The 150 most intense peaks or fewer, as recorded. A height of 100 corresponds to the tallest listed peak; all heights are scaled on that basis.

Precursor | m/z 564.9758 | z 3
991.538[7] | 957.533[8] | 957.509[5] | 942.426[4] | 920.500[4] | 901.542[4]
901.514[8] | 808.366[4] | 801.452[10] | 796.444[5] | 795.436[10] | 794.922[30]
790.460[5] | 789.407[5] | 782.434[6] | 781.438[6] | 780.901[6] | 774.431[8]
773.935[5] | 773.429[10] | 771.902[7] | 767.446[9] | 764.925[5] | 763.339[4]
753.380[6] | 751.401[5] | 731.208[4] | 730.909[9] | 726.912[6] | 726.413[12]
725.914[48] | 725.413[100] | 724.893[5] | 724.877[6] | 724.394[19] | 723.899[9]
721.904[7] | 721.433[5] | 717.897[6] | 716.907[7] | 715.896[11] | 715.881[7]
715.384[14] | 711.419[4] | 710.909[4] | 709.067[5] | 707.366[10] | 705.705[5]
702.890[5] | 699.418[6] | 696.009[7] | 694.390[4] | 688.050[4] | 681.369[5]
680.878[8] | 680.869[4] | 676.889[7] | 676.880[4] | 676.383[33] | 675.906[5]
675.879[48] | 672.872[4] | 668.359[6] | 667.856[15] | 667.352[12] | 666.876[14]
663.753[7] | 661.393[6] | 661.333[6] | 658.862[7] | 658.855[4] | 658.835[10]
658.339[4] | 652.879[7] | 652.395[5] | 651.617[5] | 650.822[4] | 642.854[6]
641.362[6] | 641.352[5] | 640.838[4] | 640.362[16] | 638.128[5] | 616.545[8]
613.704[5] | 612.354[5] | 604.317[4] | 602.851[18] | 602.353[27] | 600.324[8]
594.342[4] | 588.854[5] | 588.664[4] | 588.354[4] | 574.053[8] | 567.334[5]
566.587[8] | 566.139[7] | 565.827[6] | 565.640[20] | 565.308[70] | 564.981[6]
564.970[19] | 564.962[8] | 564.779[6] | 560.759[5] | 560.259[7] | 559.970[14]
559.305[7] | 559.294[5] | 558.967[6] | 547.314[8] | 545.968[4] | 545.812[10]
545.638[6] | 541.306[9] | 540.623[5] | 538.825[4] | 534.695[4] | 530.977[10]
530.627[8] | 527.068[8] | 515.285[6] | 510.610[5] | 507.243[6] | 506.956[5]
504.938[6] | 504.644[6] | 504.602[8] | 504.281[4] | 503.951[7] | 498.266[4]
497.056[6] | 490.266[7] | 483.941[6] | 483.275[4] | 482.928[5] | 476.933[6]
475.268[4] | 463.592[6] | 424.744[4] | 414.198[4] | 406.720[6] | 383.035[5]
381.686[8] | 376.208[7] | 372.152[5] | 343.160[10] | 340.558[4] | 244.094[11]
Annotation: 801.452 (y(7)); 957.533 (y(9)); 640.362 (y(12)++); 675.879 (y(13)++); 725.413 (y(14)++); 483.941 (y(14)+++); 244.094 (b(2)); 343.160 (b(3)); 414.198 (b(4)); 667.352 (b(13)++); 723.899 (b(14)++); 773.429 (b(15)++); 666.876 (y(13)-H2O++); 658.339 (b(13)-H2O++); 658.835 (b(13)-NH3++); 715.384 (b(14)-NH3++); 764.925 (b(15)-NH3++); 558.967 (parent-H2O+++); 559.294 (parent-NH3+++); 564.970 (parent+++); 559.305 (parent-H2O+++ 13C); 667.856 (b(13)++ 13C); 668.359 (b(13)++ 13C2); 676.383 (y(13)++ 13C); 676.880 (y(13)++ 13C2); 676.889 (y(13)++ 13C2); 715.881 (b(14)-NH3++ 13C); 725.914 (y(14)++ 13C); 726.413 (y(14)++ 13C2); 726.912 (y(14)++ 13C3); 773.935 (b(15)++ 13C); 774.431 (b(15)++ 13C2)
Putative peptide: NEVAGKHGVGRIDIVE (99%)
Modified residues: none
Molecular formula: C72H121N23O24
Precursor mass error: +6.0 ppm
Matched intensity: 36%
Bond coverage: 8 of 15
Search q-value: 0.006
Organism: Mus musculus
Precursor neutral mass: 1691.906 Da
Order not fixed by the main ion series: N1-E2, G5-H7, G8-V9, G10-D13

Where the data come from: This one is from Mus musculus. Sample conditions: material: liver; extract: endogenous peptide extract. The experiment did not involve protease digestion of the sample. Recorded on timsTOF HT.